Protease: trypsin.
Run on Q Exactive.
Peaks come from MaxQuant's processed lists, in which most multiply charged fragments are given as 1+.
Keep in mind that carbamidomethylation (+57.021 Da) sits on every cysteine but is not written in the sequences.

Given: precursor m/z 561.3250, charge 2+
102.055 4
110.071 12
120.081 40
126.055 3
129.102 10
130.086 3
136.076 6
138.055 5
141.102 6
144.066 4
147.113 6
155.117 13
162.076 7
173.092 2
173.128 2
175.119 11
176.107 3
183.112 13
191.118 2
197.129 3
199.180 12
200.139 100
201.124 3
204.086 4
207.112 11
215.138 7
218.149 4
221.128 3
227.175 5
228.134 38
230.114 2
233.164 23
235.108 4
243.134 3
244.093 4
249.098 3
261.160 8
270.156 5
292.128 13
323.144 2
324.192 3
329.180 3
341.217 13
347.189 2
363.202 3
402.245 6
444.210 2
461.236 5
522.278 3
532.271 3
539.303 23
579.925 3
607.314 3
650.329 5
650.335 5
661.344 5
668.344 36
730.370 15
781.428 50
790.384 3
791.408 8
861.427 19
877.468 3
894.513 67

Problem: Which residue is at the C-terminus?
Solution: Arginine (R).

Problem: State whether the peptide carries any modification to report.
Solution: Modifications to report: none.

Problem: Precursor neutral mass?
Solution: Neutral mass = 2 × (m/z − 1.00728) = 1120.635 Da.

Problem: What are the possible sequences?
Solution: NILIEHNLR
ID confidence: secure
Other candidates: n/a

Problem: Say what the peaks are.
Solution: 102.055 Imm-E, 110.071 Imm-H, 175.119 y1, 199.180 int(IL-28), 200.139 a2, 215.138 int(IE-28), 227.175 int(IL), 228.134 b2, 243.134 int(IE), 270.156 y4^2+, 324.192 b3-17, 341.217 b3, 402.245 y3, 522.278 y4-17, 539.303 y4, 650.335 y5-18, 668.344 y5, 781.428 y6, 894.513 y7

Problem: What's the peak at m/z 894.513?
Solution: m/z 894.513 is y7: the last 7 residues (LIEHNLR), charge 1+.